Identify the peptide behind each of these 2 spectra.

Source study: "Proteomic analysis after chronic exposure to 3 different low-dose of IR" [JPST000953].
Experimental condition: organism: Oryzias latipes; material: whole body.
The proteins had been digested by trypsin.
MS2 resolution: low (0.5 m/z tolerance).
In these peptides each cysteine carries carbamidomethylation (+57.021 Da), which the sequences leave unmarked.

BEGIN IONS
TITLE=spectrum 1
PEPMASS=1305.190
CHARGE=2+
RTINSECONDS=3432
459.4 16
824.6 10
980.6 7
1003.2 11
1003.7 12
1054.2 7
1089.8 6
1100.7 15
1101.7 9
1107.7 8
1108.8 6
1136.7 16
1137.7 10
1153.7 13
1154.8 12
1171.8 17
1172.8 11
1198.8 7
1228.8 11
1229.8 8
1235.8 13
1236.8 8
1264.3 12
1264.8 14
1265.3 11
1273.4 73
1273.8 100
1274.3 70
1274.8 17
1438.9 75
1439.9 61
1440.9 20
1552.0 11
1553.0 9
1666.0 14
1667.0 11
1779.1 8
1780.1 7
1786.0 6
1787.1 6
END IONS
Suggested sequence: LTAAM[Oxidation]TPELNIPIKFEYSN[Deamidated]GVVGK [85%]
Labelled peaks: 459.4 is y5, 824.6 is y8, 1100.7 is y10, 1228.8 is y11, 1438.9 is y13, 1552.0 is y14, 1666.0 is y15, 1779.1 is y16, 1003.2 is y18^2, 1171.8 is b11, 1786.0 is b16, 1153.7 is b11-H2O, 1101.7 is y10 isotope, 1172.8 is b11 isotope, 1229.8 is y11 isotope, 1439.9 is y13 isotope, 1553.0 is y14 isotope, 1667.0 is y15 isotope, 1780.1 is y16 isotope, 1787.1 is b16 isotope

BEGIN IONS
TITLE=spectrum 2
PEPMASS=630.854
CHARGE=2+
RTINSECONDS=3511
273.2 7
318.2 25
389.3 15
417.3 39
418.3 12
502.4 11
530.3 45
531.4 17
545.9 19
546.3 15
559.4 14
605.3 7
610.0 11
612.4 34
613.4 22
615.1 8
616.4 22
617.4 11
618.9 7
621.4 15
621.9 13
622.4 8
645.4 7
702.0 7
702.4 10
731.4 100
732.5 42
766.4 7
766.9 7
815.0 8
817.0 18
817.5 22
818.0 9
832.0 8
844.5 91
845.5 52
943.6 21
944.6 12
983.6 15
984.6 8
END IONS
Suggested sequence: GLFVIDGN[Deamidated]GVLR [98%]
Labelled peaks: 559.4 is y5, 616.4 is y6, 731.4 is y7, 844.5 is y8, 943.6 is y9, 545.9 is y10^2, 318.2 is b3, 417.3 is b4, 530.3 is b5, 645.4 is b6, 702.4 is b7, 817.5 is b8, 389.3 is a4, 502.4 is a5, 621.9 is parent-H2O^2, 418.3 is b4 isotope, 531.4 is b5 isotope, 617.4 is y6 isotope, 732.5 is y7 isotope, 845.5 is y8 isotope, 944.6 is y9 isotope